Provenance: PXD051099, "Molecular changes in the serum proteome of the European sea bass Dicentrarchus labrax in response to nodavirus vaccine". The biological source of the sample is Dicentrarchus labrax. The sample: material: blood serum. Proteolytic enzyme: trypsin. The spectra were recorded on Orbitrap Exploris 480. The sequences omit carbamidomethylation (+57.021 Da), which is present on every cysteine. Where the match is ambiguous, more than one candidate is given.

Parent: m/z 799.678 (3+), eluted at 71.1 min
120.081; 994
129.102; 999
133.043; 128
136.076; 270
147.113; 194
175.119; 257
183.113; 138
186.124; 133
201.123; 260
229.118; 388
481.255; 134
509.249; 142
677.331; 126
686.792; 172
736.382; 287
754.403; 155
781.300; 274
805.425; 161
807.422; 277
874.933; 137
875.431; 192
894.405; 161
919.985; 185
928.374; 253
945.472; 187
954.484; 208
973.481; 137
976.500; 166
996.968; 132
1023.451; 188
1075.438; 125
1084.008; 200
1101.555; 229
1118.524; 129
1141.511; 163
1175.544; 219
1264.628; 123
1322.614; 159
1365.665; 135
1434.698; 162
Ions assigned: 147.113 -> y1 +K, 754.403 -> y6, 1118.524 -> y9 +GCF, 1175.544 -> y10 +G, 1322.614 -> y11 +F, 781.300 -> b8, 928.374 -> b9 +F, 129.102 -> y1-18, 120.081 -> F immonium, 133.043 -> C(cam) immonium
Sequence: ADHADDVGFM(+15.99)FGGCFWNGHIK
Confidence in the match: strong
Bond coverage: 7 of 20
From protein: Carboxylic ester hydrolase (ces3, A0A8P4KE00)
Protein's organism: Dicentrarchus labrax
Measured neutral mass: 2396.012 Da
Order taken from the database: A1-G8, G13-F15, W16-I20